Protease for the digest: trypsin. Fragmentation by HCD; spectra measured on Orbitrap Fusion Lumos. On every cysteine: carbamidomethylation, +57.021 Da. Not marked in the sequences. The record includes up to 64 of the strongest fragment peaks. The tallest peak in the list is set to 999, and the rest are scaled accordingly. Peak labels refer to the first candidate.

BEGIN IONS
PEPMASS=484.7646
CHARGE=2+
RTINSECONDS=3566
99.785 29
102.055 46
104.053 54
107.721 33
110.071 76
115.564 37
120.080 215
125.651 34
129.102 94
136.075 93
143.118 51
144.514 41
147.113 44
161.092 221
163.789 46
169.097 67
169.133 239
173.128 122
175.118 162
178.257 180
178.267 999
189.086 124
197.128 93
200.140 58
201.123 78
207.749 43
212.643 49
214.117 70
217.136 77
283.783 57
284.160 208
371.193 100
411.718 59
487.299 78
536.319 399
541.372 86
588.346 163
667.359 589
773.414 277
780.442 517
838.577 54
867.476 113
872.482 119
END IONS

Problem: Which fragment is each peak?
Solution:
* 175.118 = y(1)
* 536.319 = y(4)
* 667.359 = y(5)
* 780.442 = y(6)
* 867.476 = y(7)
* 189.086 = b(2)
* 284.160 = b(3)-H2O
* 161.092 = a(2)
* 173.128 = int(SL-CO)
* 201.123 = int(SL)
* 104.053 = immonium M
* 120.080 = immonium F

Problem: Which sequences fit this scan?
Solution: TSLMTFLR
Posterior probability: 99%

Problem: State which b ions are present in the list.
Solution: b2.

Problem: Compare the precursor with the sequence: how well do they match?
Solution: Referenced to the computed m/z of 484.7653, the error is -1.5 ppm.